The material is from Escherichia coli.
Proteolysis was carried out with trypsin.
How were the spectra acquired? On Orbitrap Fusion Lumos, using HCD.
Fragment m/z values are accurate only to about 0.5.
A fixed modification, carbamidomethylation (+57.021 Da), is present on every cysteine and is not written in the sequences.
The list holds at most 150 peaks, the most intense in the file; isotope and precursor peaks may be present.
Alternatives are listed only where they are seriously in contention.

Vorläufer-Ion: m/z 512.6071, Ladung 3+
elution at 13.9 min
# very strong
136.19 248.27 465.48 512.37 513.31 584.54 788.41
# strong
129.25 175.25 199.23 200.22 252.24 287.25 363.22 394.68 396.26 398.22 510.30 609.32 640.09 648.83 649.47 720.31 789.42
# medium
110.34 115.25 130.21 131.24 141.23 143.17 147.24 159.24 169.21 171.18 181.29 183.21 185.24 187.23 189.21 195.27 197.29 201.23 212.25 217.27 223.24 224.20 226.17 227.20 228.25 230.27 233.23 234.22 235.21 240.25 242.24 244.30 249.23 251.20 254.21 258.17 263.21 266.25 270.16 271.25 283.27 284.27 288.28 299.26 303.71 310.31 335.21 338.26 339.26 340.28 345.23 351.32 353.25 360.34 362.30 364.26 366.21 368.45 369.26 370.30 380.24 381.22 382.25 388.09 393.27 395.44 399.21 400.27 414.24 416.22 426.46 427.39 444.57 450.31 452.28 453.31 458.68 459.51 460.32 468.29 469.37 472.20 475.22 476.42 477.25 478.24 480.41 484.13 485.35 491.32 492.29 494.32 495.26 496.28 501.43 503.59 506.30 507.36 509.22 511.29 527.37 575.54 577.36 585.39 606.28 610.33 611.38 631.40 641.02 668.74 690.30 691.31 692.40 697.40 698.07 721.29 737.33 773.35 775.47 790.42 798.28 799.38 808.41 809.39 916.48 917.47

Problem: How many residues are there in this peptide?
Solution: It contains 15 residues.

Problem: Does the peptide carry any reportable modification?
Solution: None to report.

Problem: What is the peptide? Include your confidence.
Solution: AAPEGGHKPNALFAR (99%)

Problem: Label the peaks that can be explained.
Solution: 788.41 = y7, 465.48 = y13(3+), 584.54 = y11(2+), 789.42 = y7 M+1, 648.83 = y12(2+), 175.25 = y1, 394.68 = y7(2+), 697.40 = y13(2+), 143.17 = b2, 691.31 = y6, 393.27 = y3, 916.48 = y8, 577.36 = y5, 506.30 = y4, 458.68 = y8(2+), 917.47 = y8 M+1, 527.37 = y9(2+), 240.25 = b3, 369.26 = b4, 692.40 = y6 M+1